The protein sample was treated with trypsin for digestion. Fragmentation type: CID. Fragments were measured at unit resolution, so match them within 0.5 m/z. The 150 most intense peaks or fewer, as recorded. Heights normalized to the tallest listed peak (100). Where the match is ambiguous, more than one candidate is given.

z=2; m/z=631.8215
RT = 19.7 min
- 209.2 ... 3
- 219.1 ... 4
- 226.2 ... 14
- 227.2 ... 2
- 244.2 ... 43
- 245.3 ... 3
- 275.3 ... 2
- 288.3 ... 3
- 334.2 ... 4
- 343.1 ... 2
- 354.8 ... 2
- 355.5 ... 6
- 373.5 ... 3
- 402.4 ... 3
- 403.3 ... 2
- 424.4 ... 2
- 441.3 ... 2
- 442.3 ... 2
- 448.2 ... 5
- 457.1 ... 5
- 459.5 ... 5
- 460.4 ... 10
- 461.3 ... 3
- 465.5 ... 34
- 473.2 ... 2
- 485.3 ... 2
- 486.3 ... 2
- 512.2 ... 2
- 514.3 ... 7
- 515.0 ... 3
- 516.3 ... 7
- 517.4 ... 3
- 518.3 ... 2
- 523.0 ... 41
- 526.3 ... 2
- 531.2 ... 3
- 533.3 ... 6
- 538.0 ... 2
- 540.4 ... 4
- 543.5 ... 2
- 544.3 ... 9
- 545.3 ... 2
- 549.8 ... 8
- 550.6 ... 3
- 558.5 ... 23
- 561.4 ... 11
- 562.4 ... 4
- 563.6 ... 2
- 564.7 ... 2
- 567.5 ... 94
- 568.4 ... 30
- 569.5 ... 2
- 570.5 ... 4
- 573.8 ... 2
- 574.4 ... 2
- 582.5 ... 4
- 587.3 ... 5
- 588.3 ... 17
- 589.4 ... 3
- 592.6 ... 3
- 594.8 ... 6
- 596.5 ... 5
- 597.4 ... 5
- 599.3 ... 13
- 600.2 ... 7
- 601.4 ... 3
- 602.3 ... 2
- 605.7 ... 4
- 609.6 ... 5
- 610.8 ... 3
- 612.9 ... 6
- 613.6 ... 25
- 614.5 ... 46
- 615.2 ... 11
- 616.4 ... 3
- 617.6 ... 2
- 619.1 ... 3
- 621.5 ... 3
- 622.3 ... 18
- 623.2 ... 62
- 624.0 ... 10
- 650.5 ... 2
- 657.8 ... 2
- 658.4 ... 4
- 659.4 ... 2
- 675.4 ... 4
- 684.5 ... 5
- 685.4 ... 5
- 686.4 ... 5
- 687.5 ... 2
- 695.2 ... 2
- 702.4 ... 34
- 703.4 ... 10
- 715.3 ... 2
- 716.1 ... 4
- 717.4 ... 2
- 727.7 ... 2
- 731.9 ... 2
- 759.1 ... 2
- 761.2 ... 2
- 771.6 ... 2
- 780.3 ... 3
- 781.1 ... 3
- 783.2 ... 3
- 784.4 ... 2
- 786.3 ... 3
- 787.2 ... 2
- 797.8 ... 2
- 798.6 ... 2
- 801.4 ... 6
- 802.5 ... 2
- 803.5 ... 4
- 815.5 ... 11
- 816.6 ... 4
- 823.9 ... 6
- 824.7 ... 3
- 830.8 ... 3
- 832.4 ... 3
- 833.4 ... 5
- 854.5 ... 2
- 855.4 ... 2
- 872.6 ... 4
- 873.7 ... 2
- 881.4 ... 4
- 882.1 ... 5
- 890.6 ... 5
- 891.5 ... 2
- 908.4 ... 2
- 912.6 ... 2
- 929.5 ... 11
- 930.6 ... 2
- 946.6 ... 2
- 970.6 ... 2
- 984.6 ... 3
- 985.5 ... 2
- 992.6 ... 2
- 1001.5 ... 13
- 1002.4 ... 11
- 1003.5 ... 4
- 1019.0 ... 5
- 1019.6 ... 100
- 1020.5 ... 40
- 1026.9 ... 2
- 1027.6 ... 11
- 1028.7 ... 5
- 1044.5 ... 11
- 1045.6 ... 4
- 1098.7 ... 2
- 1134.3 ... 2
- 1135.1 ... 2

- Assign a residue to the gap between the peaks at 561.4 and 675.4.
  The gap is 114.0, which matches asparagine (N), residue mass 114.0.

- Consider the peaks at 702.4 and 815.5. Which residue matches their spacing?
  The residue matching the gap of 113.1 is leucine or isoleucine (L/I), residue mass 113.1.

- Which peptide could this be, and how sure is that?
  FADNINKSEPK - 99%

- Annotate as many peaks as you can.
  1019.6  b9+
623.2  p-H2O++
244.2  y2+
523.0  y9++
1020.5  b9+ isotope
465.5  y8++
702.4  y6+
558.5  y10++
588.3  y5+
226.2  y2-H2O+
1001.5  b9-H2O+
815.5  y7+
1044.5  y9+
561.4  b5+
1027.6  y9-NH3+
929.5  y8+
460.4  y4+
703.4  y6+ isotope
544.3  b5-NH3+
448.2  b4+
1028.7  y9-NH3+ isotope
685.4  y6-NH3+
1045.6  y9+ isotope
334.2  b3+
675.4  b6+
803.5  b7+
219.1  b2+
562.4  b5+ isotope
816.6  y7+ isotope
589.4  y5+ isotope
461.3  y4+ isotope
442.3  y4-H2O+
930.6  y8+ isotope
545.3  b5-NH3+ isotope